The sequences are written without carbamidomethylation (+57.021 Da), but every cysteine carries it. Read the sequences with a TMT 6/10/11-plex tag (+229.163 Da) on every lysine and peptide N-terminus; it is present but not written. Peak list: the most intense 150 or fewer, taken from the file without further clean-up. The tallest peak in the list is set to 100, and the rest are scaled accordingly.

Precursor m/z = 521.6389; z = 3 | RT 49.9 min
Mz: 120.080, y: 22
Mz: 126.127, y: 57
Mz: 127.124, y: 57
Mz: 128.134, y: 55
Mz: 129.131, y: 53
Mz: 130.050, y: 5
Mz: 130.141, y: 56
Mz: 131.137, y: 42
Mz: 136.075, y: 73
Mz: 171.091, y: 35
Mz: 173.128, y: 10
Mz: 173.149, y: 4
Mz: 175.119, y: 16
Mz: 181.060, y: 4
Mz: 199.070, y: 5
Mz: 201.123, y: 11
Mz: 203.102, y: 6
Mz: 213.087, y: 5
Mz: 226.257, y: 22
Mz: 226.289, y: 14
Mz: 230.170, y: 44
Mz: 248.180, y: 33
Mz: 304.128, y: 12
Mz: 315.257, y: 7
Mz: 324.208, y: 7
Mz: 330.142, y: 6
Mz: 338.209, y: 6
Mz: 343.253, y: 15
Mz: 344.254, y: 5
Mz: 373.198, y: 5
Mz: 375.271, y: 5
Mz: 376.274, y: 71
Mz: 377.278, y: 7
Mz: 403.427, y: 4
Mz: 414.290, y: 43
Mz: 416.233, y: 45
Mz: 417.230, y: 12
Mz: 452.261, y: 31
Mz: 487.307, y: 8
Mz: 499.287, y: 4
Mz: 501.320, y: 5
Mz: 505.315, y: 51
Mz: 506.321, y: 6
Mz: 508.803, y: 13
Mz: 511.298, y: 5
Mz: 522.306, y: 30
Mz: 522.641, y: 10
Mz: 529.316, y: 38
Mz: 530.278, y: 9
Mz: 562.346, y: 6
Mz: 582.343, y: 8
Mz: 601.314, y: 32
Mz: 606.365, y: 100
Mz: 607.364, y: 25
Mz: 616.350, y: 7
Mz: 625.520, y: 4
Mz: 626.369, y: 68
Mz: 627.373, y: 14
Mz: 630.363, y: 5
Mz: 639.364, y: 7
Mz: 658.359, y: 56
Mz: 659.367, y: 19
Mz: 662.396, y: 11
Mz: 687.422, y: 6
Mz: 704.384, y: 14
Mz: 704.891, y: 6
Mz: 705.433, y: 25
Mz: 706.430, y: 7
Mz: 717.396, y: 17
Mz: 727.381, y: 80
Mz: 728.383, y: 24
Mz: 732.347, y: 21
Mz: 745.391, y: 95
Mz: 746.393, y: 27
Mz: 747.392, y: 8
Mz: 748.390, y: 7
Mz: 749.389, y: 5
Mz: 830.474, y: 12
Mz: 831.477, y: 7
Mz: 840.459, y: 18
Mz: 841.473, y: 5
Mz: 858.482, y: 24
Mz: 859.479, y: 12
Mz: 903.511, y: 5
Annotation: 126.13 -> reporter, 127.12 -> reporter, 128.13 -> reporter, 129.13 -> reporter, 130.14 -> reporter, 131.14 -> reporter, 173.13 -> int(SL-28), 201.12 -> int(SL), 230.17 -> intact tag, 376.27 -> y1, 377.28 -> y1 13C, 416.23 -> b2, 487.31 -> y2-18, 501.32 -> a3, 505.32 -> y2, 506.32 -> y2 13C, 529.32 -> b3, 606.37 -> y3, 607.36 -> y3 13C, 630.36 -> a4, 658.36 -> b4, 659.37 -> b4 13C, 687.42 -> y4-18, 705.43 -> y4, 706.43 -> y4 13C, 717.40 -> a5, 727.38 -> b5-18, 728.38 -> b5-18 13C, 745.39 -> b5, 746.39 -> b5 13C, 747.39 -> b5 13C2, 748.39 -> b5 13C3, 840.46 -> b6-18, 858.48 -> b6, 859.48 -> b6 13C
Leading candidate: ADIESLVTEK - 99%
Modified residues: only the fixed ones | Calculated mass: 1561.8969 Da | Intensity explained: 62% | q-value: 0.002 | Protein's organism: Homo sapiens | Precursor neutral mass: 1561.895 Da | Order not shown by the fragments: A1-D2

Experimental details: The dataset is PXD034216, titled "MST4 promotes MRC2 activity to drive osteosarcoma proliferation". Sample source (organism): Homo sapiens. For digestion, trypsin was used. Instrument used: Orbitrap Fusion. Fragmentation used: HCD.